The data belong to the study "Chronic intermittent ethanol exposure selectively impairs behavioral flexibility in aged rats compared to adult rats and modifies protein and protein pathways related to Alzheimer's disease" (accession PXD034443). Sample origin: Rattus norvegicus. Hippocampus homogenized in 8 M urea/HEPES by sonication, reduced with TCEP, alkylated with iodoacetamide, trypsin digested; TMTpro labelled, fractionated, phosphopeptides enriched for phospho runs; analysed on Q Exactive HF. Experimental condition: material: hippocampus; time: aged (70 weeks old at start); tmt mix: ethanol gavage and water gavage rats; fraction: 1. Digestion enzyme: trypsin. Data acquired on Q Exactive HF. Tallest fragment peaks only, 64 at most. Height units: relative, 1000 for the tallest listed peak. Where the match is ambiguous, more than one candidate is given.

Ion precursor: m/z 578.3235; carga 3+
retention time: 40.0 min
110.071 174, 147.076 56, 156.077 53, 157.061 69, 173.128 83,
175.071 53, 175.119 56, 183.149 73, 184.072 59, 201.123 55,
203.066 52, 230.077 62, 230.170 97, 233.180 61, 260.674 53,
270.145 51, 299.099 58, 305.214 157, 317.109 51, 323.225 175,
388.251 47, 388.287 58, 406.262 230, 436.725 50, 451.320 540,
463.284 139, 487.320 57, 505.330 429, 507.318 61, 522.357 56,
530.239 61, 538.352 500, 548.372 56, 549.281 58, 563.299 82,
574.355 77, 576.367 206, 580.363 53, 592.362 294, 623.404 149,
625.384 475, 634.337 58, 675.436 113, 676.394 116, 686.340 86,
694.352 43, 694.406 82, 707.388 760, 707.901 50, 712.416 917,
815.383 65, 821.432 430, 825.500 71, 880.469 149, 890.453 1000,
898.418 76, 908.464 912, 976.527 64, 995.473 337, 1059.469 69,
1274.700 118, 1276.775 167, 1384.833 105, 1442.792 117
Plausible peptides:
1. (+304.21)-TVSDNSLSSSK(+304.21)	99%
PTMs: a TMTpro tag on the N-terminus and a TMTpro tag on K11; Mass error: -0.8 ppm; Explained intensity: 69%; Cleavages seen: 10 of 10; Precursor neutral mass: 1731.949 Da
Fragment annotation:
m/z 451.320: y1
m/z 538.352: y2
m/z 625.384: y3
m/z 712.416: y4
m/z 825.500: y5
m/z 406.262: b1
m/z 505.330: b2
m/z 592.362: b3
m/z 707.388: b4
m/z 821.432: b5
m/z 908.464: b6
m/z 260.674: y2-H2O²⁺
m/z 694.406: y4-H2O
m/z 487.320: b2-H2O
m/z 574.355: b3-H2O
m/z 890.453: b6-H2O
m/z 880.469: a6
m/z 147.076: internal-SS-CO
m/z 157.061: internal-SS-H2O
m/z 173.128: internal-SL-CO
m/z 175.071: internal-SS
m/z 201.123: internal-SL
m/z 203.066: internal-SD
m/z 230.077: internal-DN
m/z 299.099: internal-SDN-H2O
m/z 317.109: internal-SDN
m/z 305.214: cleaved tag
Probable second peptide in the scan: (+304.21)-ASLVPM(+15.99)EHC(+57.02)ITR [z=3] - y1 175.119, b2 463.284, y4 549.281, b3 576.367, b4 675.436, y5 686.340, y6 815.383, y8 1059.469